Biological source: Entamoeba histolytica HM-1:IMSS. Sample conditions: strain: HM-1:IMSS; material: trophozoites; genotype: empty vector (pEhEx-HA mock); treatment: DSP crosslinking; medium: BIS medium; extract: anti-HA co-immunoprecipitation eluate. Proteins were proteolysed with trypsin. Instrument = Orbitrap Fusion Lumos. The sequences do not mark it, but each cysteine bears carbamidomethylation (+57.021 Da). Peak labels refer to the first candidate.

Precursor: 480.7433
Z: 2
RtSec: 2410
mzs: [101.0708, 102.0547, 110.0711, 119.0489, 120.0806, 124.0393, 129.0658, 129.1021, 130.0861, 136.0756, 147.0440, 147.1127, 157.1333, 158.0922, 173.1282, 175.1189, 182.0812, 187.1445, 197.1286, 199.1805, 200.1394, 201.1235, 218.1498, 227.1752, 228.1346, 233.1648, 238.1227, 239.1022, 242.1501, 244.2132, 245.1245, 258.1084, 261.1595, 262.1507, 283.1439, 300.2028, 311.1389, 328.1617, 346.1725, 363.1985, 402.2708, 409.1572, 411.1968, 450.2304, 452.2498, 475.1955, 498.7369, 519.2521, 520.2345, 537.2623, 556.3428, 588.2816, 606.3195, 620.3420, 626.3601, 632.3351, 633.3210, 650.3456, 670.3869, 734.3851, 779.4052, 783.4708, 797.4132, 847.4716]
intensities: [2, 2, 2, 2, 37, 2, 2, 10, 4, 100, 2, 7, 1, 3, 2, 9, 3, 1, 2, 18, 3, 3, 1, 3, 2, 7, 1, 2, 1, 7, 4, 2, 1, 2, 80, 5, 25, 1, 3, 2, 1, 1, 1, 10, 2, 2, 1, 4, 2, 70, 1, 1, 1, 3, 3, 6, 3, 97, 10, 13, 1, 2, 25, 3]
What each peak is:
- 175.1189: y1 +R
- 262.1507: y2 +S
- 363.1985: y3 +T
- 450.2304: y4 +S
- 537.2623: y5 +S
- 650.3456: y6 +I
- 797.4132: y7 +F
- 311.1389: b2 +YF
- 158.0922: y1-NH3
- 245.1245: y2-NH3
- 346.1725: y3-NH3
- 519.2521: y5-H2O
- 520.2345: y5-NH3
- 632.3351: y6-H2O
- 633.3210: y6-NH3
- 779.4052: y7-H2O
- 283.1439: a2
- 173.1282: internal IS-CO
- 201.1235: internal IS
- 233.1648: internal FI-CO
- 261.1595: internal FI
- 120.0806: imm. F
- 136.0756: imm. Y
Top hit: YFISSTSR
Match confidence: confident, 99%
Monoisotopic mass: 959.4712 Da; Mass error: +0.8 ppm; Explained intensity: 79%; Protein match: Peptidase C1A papain C-terminal domain-containing protein (EHI_127030, C4LWX8); Protein positions: 367-374; Precursor neutral mass: 959.472 Da; Order taken from the database: none